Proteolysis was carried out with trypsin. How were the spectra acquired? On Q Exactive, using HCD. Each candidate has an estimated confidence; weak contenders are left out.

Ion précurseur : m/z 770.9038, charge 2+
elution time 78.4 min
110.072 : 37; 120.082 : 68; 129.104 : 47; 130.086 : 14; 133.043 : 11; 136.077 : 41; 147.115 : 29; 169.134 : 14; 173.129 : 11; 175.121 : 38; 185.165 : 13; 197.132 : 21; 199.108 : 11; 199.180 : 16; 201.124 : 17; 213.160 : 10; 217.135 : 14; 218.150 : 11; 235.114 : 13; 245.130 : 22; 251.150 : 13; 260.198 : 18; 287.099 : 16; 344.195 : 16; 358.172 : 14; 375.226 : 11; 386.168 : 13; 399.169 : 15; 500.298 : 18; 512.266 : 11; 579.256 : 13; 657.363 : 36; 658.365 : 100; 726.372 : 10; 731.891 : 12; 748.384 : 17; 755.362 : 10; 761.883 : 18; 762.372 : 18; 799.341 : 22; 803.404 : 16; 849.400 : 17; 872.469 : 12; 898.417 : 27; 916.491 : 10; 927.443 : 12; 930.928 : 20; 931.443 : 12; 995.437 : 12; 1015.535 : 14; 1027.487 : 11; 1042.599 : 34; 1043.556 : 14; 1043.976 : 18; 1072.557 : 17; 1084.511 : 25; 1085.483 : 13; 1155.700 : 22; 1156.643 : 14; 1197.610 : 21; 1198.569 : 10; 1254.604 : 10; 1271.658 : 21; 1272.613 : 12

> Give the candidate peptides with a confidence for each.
{"FPVISVVGYTNC(+57.02)GK": 0.99}

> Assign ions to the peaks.
Imm-F at 120.082, y1-H2O at 129.104, y1-NH3 at 130.086, Imm-C(cam) at 133.043, Imm-Y at 136.077, y1 at 147.115, a2 at 217.135, b2 at 245.130, b3 at 344.195, y5 at 579.256, prec-H2O++ at 761.883, prec-NH3++ at 762.372, y7 at 799.341, y8 at 898.417, y10 at 1084.511, y11 at 1197.610

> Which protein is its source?
Putative GTP-binding protein 6 (GTPBP6, O43824), residues 294 to 307.

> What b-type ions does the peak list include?
b2 and b3.

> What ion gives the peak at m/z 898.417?
The identity of the m/z 898.417 peak is y8: the last 8 residues (VGYTNCGK), charge 1+.